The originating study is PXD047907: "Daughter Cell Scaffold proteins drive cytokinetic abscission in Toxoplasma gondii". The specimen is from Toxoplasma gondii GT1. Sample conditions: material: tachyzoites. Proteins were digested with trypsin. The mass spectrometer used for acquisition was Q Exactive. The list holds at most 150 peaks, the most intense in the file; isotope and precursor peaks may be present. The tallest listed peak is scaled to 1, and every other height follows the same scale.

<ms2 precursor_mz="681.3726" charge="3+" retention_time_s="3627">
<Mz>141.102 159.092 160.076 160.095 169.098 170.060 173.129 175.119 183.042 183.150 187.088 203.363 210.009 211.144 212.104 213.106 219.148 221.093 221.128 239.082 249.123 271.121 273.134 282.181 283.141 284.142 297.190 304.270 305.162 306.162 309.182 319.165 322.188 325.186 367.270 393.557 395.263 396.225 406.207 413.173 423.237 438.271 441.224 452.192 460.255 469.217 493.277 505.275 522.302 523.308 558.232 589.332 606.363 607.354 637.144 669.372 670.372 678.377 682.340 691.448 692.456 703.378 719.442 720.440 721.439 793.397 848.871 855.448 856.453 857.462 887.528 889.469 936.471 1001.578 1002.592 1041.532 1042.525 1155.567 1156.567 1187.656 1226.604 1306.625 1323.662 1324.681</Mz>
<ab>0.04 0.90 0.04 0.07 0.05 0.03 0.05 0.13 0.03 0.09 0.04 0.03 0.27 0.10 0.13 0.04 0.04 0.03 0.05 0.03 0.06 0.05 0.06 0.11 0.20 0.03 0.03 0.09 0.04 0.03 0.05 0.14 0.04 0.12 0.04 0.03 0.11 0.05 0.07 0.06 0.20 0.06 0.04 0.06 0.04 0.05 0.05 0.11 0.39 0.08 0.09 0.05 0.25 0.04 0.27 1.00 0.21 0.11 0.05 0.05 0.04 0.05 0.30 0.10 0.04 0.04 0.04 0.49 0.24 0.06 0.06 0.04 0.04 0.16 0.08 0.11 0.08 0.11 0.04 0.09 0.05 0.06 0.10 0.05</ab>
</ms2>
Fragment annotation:
175.119: y1
322.188: y2
423.237: y3
522.302: y4
669.372: y5
855.448: y6
1041.532: y7
1155.567: y8
1226.604: y9
1323.662: y10
211.144: b2
395.263: b4
606.363: b6
719.442: b7
887.528: b9
1001.578: b10
1187.656: b11
305.162: y2-NH3
406.207: y3-NH3
505.275: y4-NH3
1306.625: y10-NH3
589.332: b6-NH3
183.150: a2
367.270: a4
691.448: a7
141.102: int AP-CO
169.098: int AP
212.104: int PN
221.128: int TF-CO
249.123: int TF
282.181: int PIA
283.141: int APN
325.186: int PNI
396.225: int IAPN
469.217: int PANW
493.277: int PIAPN
159.092: imm. W
160.095: imm. W 13C
213.106: int PN 13C
284.142: int APN 13C
523.308: y4 13C
670.372: y5 13C
692.456: a7 13C
720.440: b7 13C
721.439: b7 13C2
856.453: y6 13C
857.462: y6 13C2
1156.567: y8 13C
Candidates:
- LPIAPNIPANWWFVTFR (confidence 0.99)
Mods: none
Share of listed intensity explained: 75%
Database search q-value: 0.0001
From protein: Tsp1 domain TSP12 (Precursor),related protein (TGGT1_279420, S7UHN0)
Stretches of unproven order: L1-P2, I3-A4, P5-N6